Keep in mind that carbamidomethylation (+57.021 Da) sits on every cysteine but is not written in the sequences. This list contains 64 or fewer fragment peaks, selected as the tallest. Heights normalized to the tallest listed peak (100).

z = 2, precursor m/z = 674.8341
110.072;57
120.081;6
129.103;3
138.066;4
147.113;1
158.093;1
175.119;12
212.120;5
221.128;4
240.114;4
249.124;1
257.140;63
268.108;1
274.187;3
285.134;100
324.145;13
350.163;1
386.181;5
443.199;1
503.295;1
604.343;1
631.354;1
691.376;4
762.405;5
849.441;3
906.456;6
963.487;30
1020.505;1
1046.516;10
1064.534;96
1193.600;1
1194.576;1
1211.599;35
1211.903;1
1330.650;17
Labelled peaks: 110.072 [imm H]; 120.081 [imm F]; 158.093 [y1-NH3]; 175.119 [y1]; 221.128 [int(FT-CO)]; 249.124 [int(FT)]; 257.140 [a2]; 285.134 [b2]; 386.181 [b3]; 443.199 [b4]; 503.295 [y5]; 604.343 [y6]; 691.376 [y7]; 762.405 [y8]; 849.441 [y9]; 906.456 [y10]; 963.487 [y11]; 1046.516 [y12-H2O]; 1064.534 [y12]; 1193.600 [y13-H2O]; 1194.576 [y13-NH3]; 1211.599 [y13]
Sequence: HFTGGSASTASGLR
Estimated confidence: 99%
Monoisotopic mass: 1347.6531 Da
Precursor error: +0.4 ppm
Explained intensity: 89%
Backbone bonds with an ion: 10 of 13
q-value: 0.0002
Neutral mass: 1347.654 Da
Order not shown by the fragments: A10-L13

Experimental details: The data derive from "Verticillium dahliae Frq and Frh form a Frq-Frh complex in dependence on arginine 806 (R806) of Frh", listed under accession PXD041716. The sample analysed here came from Verticillium dahliae JR2. Sample details: strain: JR2; material: mycelium; medium: simulated xylem medium; time: 2 days; extract: GFP pull-down eluate. Proteins were proteolysed with trypsin. Note that the instrument was Q Exactive HF. Fragment peaks have been charge-reduced to 1+ wherever their charge could be determined.